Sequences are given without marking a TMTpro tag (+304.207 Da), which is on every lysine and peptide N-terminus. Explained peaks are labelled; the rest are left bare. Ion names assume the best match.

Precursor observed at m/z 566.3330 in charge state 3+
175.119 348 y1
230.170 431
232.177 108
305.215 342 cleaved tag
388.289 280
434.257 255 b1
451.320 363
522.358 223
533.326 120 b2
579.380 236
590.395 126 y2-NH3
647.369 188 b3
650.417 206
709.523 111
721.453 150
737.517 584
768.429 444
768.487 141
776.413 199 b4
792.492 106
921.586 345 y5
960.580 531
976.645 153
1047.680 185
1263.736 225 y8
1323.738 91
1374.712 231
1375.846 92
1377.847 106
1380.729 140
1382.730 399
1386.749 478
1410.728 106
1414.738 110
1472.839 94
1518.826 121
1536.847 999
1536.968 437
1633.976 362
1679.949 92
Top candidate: EVNENSLKR
Reliability: almost certain
Formula: C60[13C]14H127N17[15N]4O23
Matched intensity: 21%
Cleavages seen: 5 of 8
Taxon: Mus musculus
Observed mass: 1695.977 Da
Residues whose order the peaks leave open: N5-K8

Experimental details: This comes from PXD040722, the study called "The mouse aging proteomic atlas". Sample organism: Mus musculus. Sample conditions: strain: C57BL/6J; genotype: wild type; mixed in run: ages 6, 15, 24 and 30 months. Enzyme used for proteolysis: trypsin. Tandem mass spectra were obtained on Orbitrap Fusion Lumos.